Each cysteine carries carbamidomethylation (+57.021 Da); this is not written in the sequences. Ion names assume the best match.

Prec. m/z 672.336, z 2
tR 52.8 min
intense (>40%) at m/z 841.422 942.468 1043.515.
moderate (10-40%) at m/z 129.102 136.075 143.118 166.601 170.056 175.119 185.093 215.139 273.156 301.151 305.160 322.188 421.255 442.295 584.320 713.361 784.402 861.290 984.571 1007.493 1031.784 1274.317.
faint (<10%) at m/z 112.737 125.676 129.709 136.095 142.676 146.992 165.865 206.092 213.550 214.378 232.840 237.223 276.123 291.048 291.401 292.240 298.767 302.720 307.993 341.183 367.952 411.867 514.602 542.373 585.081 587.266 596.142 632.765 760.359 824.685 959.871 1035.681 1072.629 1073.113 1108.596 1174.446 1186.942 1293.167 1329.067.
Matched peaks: 175.119 (y(1)) | 322.188 (y(2)) | 421.255 (y(3)) | 584.320 (y(4)) | 713.361 (y(5)) | 784.402 (y(6)) | 841.422 (y(7)) | 942.468 (y(8)) | 1043.515 (y(9)) | 301.151 (b(3)) | 305.160 (y(2)-NH3) | 170.056 (b(2)-H2O) | 273.156 (a(3)) | 215.139 (int(LT)) | 136.075 (Y immonium)
Leading candidate: [+43.0058]-SGLTTGAEYVFR [secure]
Chemical formula: C59H90N16O20
Intensity explained: 54%
Bonds covered: 9 of 11
From protein: Titin (TTN, Q8WZ42)
Protein's organism: Homo sapiens

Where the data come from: The origin of the sample is Homo sapiens. Sample details: clinical group: histologically normal; time: adult; material: heart; extract: basic reversed-phase peptide fractionation; method: basic reversed-phase fractionation, LTQ Orbitrap Velos; fraction: 10. MS/MS fragmentation: HCD.